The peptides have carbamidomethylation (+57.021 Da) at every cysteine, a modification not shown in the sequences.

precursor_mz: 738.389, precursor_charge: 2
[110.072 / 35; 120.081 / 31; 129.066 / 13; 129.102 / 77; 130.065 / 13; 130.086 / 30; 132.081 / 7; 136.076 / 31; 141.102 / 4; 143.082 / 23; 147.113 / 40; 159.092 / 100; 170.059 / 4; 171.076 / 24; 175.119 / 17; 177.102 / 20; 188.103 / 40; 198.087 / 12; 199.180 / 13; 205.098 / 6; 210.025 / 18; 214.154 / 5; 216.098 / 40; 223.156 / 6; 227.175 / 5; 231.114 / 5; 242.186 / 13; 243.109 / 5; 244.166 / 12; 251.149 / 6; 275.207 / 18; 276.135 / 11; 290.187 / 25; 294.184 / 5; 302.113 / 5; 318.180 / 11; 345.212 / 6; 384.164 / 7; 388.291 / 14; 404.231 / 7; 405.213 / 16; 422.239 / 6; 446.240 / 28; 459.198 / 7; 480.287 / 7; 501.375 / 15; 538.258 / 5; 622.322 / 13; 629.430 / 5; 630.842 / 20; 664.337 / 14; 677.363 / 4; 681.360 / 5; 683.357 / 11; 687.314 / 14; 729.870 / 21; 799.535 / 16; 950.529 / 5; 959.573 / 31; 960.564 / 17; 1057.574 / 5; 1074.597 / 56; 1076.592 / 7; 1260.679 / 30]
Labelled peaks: y1 (147.113), y2 (275.207), y3 (388.291), y4 (501.375), y5 (629.430), y7 (799.535), y8 (959.573), y8++ (480.287), y9 (1074.597), y10 (1260.679), y10++ (630.842), y11++ (681.360), b2 (216.098), y1-H2O (129.102), y1-NH3 (130.086), y9-NH3 (1057.574), y10-NH3++ (622.322), b2-H2O (198.087), b3-H2O (384.164), a2 (188.103), p-NH3++ (729.870), int(IL-CO) (199.180), int(IL) (227.175), int(LK) (242.186), int(WD) (302.113), int(CGLQ) (459.198), immonium W (159.092)
Call: NTWDCGLQILKK (confidence 0.99)
Modifications: only the fixed ones
Calculated monoisotopic mass: 1474.7602 Da
Cleavages seen: 10 of 11
Source protein: Tricarboxylate transport protein, mitochondrial (SLC25A1, P53007)
Position in protein: 258-269
Measured neutral mass: 1474.763 Da
Order not fixed by the main ion series: G6-L7

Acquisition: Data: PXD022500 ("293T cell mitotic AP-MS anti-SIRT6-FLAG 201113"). The sample was prepared from Homo sapiens. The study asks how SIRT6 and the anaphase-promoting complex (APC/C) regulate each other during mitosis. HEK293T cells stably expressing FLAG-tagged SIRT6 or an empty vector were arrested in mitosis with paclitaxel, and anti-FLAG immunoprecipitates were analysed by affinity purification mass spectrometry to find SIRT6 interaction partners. Conditions of this sample: strain: HEK293T; material: cells; treatment: paclitaxel (mitotic arrest); time: mitosis; medium: DMEM with 10% fetal bovine serum; extract: anti-FLAG immunoprecipitation, in-gel digest. Proteins were cut into peptides with trypsin. Fragment spectra were generated by HCD and measured on Q Exactive HF.